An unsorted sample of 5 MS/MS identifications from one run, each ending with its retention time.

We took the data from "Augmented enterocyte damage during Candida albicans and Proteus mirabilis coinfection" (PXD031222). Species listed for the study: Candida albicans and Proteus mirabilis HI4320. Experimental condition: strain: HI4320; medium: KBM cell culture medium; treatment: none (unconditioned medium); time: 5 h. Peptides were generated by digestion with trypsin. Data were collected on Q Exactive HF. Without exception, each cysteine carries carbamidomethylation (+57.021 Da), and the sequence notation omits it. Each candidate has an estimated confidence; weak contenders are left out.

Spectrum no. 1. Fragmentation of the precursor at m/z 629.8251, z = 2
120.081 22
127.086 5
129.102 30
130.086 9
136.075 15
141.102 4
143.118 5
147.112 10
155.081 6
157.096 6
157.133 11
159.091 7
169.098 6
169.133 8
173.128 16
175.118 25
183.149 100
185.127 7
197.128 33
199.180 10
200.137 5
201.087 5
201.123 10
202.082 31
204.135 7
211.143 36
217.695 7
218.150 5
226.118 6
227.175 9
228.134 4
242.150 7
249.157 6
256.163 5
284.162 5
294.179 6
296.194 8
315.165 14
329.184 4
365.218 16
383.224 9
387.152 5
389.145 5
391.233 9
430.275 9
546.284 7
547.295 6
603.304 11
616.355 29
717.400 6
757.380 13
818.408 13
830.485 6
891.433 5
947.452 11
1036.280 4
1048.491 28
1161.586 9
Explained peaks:
y1 +R	175.118
y4 +AIA	430.275
y5 +W	616.355
y7 +SD	818.408
y8 +E	947.452
y9 +T	1048.491
y10 +L	1161.586
b2 +PL	211.143
b3-H2O	294.179
a2	183.149
internal AIA	256.163
internal SDW	389.145
Imm-W	159.091
Hits:
- PLTESDWAIAR 99%
tR = 74.0 min

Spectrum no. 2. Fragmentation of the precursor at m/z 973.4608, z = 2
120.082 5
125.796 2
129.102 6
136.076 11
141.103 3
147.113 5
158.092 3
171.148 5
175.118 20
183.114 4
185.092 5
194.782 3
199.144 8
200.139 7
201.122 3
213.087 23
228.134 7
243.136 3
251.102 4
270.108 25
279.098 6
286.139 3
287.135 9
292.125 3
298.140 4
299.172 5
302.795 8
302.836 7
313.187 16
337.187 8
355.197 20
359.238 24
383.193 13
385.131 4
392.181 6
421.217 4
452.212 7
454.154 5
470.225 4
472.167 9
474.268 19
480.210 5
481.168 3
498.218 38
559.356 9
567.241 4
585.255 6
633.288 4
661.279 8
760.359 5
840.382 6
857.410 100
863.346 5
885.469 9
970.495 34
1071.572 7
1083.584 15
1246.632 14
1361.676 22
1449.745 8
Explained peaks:
y1 +R	175.118
y3 +AI	359.238
y4 +D	474.268
y7 +GND	760.359
y8 +P	857.410
y9 +I	970.495
y10 +I	1083.584
y11 +Y	1246.632
y12 +D	1361.676
b5	472.167
b6 +I	585.255
b8 +DY	863.346
y1-NH3	158.092
y8-NH3	840.382
b5-H2O	454.154
b6-H2O	567.241
internal DP-CO	185.092
internal DP	213.087
internal DY-CO	251.102
internal PDG	270.108
internal DY	279.098
internal DGI	286.139
internal PDGI	383.193
internal IDY	392.181
internal PDGID	498.218
internal PDGIDY	661.279
Imm-Y	136.076
Hits:
- SDPDGIDYIIPGNDDAIR 99%
tR = 135.6 min

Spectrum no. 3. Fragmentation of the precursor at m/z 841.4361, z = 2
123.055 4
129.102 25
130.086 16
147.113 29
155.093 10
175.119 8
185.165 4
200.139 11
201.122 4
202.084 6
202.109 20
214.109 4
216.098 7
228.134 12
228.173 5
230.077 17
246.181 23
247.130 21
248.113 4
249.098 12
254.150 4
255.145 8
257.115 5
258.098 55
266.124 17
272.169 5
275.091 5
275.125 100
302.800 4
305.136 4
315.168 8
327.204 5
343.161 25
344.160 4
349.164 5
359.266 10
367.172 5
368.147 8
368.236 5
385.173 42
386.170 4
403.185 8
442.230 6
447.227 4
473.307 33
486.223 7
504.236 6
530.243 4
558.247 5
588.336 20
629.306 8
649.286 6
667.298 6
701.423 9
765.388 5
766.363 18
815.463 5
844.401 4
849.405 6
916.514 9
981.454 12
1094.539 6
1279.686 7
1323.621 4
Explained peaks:
y1 +K	147.113
y2 +V	246.181
y3 +L	359.266
y4 +N	473.307
y5 +N[+0.9840]	588.336
y6 +L	701.423
y7 +N	815.463
y8 +T	916.514
y11 +TYV	1279.686
b2 +HH	275.125
b3 +Q	403.185
b4 +T	504.236
b5 +Y	667.298
b6 +V	766.363
b8 +TN	981.454
b9 +L	1094.539
b11 +N[+0.9840]N	1323.621
y1-H2O	129.102
y1-NH3	130.086
y2-H2O	228.173
b2-H2O	257.115
b3-H2O	385.173
b4-H2O	486.223
b5-H2O	649.286
b7-H2O	849.405
a2	247.130
internal NL-CO	200.139
internal VT	201.122
internal N[+0.9840]N-CO	202.084
internal TN	216.098
internal NL	228.134
internal N[+0.9840]N	230.077
internal HQ	266.124
internal VTN	315.168
internal NLV	327.204
internal NLN[+0.9840]	343.161
internal HQT-H2O	349.164
internal HQT	367.172
internal N[+0.9840]NLV	442.230
Hits:
- HHQTYVTNLN[+0.9840]NLVK 90%
- HHQTYVTNLNN[+0.9840]LVK 5%
The doubt is over which residue is modified.
tR = 37.6 min

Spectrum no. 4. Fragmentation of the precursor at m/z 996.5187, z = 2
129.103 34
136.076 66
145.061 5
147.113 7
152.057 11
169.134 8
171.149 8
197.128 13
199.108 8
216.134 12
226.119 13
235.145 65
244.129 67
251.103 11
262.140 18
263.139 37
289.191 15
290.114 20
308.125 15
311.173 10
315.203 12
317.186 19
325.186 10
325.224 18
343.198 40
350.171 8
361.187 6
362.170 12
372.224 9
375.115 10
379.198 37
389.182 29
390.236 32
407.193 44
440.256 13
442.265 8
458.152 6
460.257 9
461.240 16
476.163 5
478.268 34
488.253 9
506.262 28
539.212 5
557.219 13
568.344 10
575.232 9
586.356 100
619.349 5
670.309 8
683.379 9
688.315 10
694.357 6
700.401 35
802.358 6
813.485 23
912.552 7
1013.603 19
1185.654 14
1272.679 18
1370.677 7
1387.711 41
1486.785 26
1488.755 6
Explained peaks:
y1 +K	147.113
y2 +D	262.140
y3 +K	390.236
y5 +PV	586.356
y6 +N	700.401
y7 +L	813.485
y8 +V	912.552
y9 +T	1013.603
y11 +GD	1185.654
y12 +S	1272.679
y13 +N[+0.9840]	1387.711
y13++	694.357
y14 +V	1486.785
b2 +VY	263.139
b3 +S	350.171
b4 +G	407.193
b5 +V	506.262
y1-H2O	129.103
y2-H2O	244.129
y3-H2O	372.224
y5-H2O	568.344
y6-NH3	683.379
y13-NH3	1370.677
b4-H2O	389.182
b5-H2O	488.253
a2	235.145
a4	379.198
a5	478.268
internal SG	145.061
internal PV-CO	169.134
internal PV	197.128
internal YS	251.103
internal YSG-H2O	290.114
internal YSG	308.125
internal NPV	311.173
internal LNP	325.186
internal PVK	325.224
internal VKD	343.198
internal N[+0.9840]SGD	375.115
Imm-Y	136.076
Hits:
- VYSGVVN[+0.9840]SGDTVLNPVKDK 99%
tR = 68.4 min

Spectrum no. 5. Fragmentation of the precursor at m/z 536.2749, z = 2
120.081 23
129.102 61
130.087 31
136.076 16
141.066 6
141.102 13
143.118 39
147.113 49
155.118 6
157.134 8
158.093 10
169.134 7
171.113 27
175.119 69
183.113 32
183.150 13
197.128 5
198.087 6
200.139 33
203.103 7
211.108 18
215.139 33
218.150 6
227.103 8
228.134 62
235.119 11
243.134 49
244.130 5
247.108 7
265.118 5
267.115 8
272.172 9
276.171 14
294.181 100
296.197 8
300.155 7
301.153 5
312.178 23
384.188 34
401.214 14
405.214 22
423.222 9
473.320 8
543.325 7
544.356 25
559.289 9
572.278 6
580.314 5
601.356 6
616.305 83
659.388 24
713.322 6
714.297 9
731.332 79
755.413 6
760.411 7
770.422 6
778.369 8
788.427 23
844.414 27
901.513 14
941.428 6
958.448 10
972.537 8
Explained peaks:
y1 +R	175.119
y3 +PE	401.214
y5 +GT	559.289
y6 +G	616.305
y7 +N[+0.9840]	731.332
y8 +I	844.414
b2 +IN	228.134
y1-NH3	158.093
y3-NH3	384.188
y7-H2O	713.322
y9-NH3	941.428
b2-NH3	211.108
a2	200.139
Hits:
- ININ[+0.9840]GGTPER 99%
tR = 26.3 min